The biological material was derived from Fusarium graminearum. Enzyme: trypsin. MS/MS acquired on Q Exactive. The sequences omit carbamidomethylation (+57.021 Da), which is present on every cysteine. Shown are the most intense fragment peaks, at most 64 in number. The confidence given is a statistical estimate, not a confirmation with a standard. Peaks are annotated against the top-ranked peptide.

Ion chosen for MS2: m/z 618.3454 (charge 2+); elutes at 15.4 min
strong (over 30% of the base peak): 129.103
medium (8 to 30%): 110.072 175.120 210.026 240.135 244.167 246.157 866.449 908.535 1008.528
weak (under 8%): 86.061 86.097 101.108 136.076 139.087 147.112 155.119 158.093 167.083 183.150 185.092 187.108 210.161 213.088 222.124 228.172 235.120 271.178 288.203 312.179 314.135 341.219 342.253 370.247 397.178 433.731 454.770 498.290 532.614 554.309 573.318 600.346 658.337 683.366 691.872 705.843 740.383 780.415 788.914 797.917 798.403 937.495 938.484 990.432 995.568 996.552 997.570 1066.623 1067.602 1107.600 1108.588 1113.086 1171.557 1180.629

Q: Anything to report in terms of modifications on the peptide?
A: No reportable modification.

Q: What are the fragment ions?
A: 175.120 y1 +R | 312.179 y2 +H | 554.309 y4 +LE | 866.449 y7 +PNT | 433.731 y7++ | 937.495 y8 +A | 1008.528 y9 +A | 1107.600 y10 +V | 228.172 b2 +KV | 370.247 b4 +AA | 158.093 y1-NH3 | 210.161 b2-H2O | 101.108 a1 | 342.253 a4 | 240.135 int AAP | 86.097 immonium L/I | 110.072 immonium H

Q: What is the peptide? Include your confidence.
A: KVAAPNTLEHR (0.99)